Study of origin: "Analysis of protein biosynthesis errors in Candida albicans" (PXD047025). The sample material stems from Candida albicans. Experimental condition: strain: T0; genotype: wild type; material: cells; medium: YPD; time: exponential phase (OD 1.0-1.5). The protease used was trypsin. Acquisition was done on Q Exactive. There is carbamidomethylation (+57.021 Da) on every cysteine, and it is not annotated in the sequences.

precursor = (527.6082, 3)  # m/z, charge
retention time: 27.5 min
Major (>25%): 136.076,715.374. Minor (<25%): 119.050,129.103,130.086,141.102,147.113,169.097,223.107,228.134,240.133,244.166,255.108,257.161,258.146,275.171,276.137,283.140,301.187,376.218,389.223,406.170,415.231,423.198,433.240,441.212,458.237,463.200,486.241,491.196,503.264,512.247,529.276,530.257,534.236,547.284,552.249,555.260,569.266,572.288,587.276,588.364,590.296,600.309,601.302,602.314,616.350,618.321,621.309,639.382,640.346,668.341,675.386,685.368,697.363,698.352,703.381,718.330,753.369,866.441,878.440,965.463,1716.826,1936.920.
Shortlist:
  M(ox)KLNISYPANGTQK, 99%
Mods: oxidation on M1; Calculated mass: 1579.8028 Da; Precursor error: -0.0 ppm; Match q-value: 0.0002; From protein: Small ribosomal subunit protein eS6 (RPS6A, A0A1D8PL99)
Annotation: 129.10 -> y(1)-H2O; 130.09 -> y(1)-NH3; 136.08 -> imm(Y); 141.10 -> int(PA-CO); 147.11 -> y(1); 169.10 -> int(PA); 228.13 -> int(LN); 257.16 -> y(2)-H2O; 258.15 -> y(2)-NH3; 275.17 -> y(2); 276.14 -> b(2); 283.14 -> int(PAN); 376.22 -> y(3); 389.22 -> b(3); 415.23 -> y(4)-H2O; 433.24 -> y(4); 441.21 -> int(PANGT); 486.24 -> b(4)-NH3; 503.26 -> b(4); 529.28 -> y(5)-H2O; 530.26 -> y(5)-NH3; 547.28 -> y(5); 569.27 -> int(PANGTQ); 600.31 -> y(6)-H2O; 616.35 -> b(5); 618.32 -> y(6); 639.38 -> b(6)-CH4SO; 675.39 -> a(6); 685.37 -> b(6)-H2O; 697.36 -> y(7)-H2O; 698.35 -> y(7)-NH3; 703.38 -> b(6); 715.37 -> y(7); 866.44 -> b(7); 878.44 -> y(8); 965.46 -> y(9)